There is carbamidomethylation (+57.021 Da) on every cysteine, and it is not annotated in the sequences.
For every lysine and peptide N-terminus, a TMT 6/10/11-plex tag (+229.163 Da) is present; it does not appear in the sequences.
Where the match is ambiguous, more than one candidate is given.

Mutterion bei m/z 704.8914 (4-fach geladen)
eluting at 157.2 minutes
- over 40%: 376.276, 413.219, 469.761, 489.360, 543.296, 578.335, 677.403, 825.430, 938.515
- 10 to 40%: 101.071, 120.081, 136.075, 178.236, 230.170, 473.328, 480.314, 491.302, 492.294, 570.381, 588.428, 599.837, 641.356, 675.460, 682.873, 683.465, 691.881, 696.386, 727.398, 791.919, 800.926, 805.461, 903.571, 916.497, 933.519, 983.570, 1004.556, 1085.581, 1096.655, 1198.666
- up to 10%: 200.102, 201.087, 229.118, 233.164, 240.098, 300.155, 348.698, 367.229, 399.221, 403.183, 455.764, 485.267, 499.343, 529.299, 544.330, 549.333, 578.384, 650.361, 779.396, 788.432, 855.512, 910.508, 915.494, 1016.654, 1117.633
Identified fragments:
- y1 +K, 376.28
- y2 +D, 491.30
- y3 +S, 578.34
- y4 +V, 677.40
- y5 +Q, 805.46
- y6 +Q, 933.52
- y7 +A, 1004.56
- y8 +I, 1117.63
- b1 +H, 367.23
- b2 +I, 480.31
- b4 +TD, 696.39
- b4^2, 348.70
- b5 +E, 825.43
- b5^2, 413.22
- b6 +I, 938.52
- b6^2, 469.76
- b7 +F, 1085.58
- b7^2, 543.30
- b8 +L, 1198.67
- b8^2, 599.84
- b9^2 +T, 650.36
- b12^2 +TAE, 800.93
- y5-NH3, 788.43
- y6-NH3, 916.50
- b9-H2O^2, 641.36
- b10-H2O^2, 691.88
- b11-H2O^2, 727.40
- b12-H2O^2, 791.92
- int. AQ, 200.10
- int. AE, 201.09
- int. EV, 229.12
- int. AEV, 300.16
- int. TTAE, 403.18
- imm Q, 101.07
- imm F, 120.08
- whole tag, 230.17
Peptide: HITDEIFLTTAEVIAQQVSDK [0.99]
Formula: C120[13C]8H208N28[15N]2O40
Calculated mass: 2815.5373 Da
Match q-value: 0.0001
Taxon: Felis catus
Stretches of unproven order: T3-D4, T10-E12

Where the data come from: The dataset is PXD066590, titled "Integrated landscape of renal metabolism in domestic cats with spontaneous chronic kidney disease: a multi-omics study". The analysed material came from Felis catus. Sample conditions: material: kidney medulla. Proteins were proteolysed with trypsin. Mass spectrometer used: Orbitrap Fusion Lumos.